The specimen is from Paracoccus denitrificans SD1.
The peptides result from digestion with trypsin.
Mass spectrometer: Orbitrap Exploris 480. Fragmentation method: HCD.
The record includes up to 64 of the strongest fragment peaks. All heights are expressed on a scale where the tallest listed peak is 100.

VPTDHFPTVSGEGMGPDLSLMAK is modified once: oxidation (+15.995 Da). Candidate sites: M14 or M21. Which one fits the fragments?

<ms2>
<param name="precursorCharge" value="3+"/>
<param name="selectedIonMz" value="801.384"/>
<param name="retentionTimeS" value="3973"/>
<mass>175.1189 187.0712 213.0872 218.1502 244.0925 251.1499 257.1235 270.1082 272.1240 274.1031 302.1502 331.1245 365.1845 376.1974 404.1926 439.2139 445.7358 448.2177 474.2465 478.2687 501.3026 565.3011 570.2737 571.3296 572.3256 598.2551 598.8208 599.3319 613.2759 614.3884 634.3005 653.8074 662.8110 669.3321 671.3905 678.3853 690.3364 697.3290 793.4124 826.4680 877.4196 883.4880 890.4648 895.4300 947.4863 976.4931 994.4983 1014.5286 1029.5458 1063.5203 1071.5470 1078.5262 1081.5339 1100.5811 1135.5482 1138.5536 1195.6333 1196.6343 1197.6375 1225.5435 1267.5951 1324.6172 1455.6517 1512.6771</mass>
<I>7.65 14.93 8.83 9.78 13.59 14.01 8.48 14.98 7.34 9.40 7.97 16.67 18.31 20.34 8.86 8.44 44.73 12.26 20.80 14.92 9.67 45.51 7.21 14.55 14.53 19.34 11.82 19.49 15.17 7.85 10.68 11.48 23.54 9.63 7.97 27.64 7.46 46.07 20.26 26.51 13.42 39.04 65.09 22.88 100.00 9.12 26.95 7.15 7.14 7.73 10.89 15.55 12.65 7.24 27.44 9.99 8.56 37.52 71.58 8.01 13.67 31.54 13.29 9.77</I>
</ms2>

y_5 at 565.3011, y_8 at 890.4648 and y_9 at 947.4863: consistent with M21, not with M14. The modification lies on M21, hence VPTDHFPTVSGEGMGPDLSLM(+15.99)AK.

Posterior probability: 99%
Matched peaks:
| m/z | ion |
|---|---|
| 187.0712 | GE internal |
| 213.0872 | PD internal |
| 218.1502 | y_2 |
| 244.0925 | GEG internal |
| 270.1082 | GPD internal |
| 274.1031 | SGE internal |
| 331.1245 | SGEG internal |
| 365.1845 | y_3 |
| 439.2139 | b_8-H2O++ |
| 445.7358 | y_8++ |
| 448.2177 | b_8++ |
| 474.2465 | y_9++ |
| 478.2687 | y_4 |
| 501.3026 | y_5-CH4SO |
| 565.3011 | y_5 |
| 614.3884 | y_6-CH4SO |
| 634.3005 | b_12++ |
| 653.8074 | b_13-H2O++ |
| 662.8110 | b_13++ |
| 669.3321 | a_6 |
| 678.3853 | y_6 |
| 697.3290 | b_6 |
| 793.4124 | y_7 |
| 826.4680 | y_8-CH4SO |
| 877.4196 | b_8-H2O |
| 883.4880 | y_9-CH4SO |
| 890.4648 | y_8 |
| 895.4300 | b_8 |
| 947.4863 | y_9 |
| 976.4931 | b_9-H2O |
| 994.4983 | b_9 |
| 1014.5286 | y_10-CH4SO |
| 1063.5203 | b_10-H2O |
| 1071.5470 | y_11-CH4SO |
| 1078.5262 | y_10 |
| 1081.5339 | b_10 |
| 1135.5482 | y_11 |
| 1138.5536 | b_11 |
| 1267.5951 | b_12 |
| 1324.6172 | b_13 |
| 1455.6517 | b_14 |
| 1512.6771 | b_15 |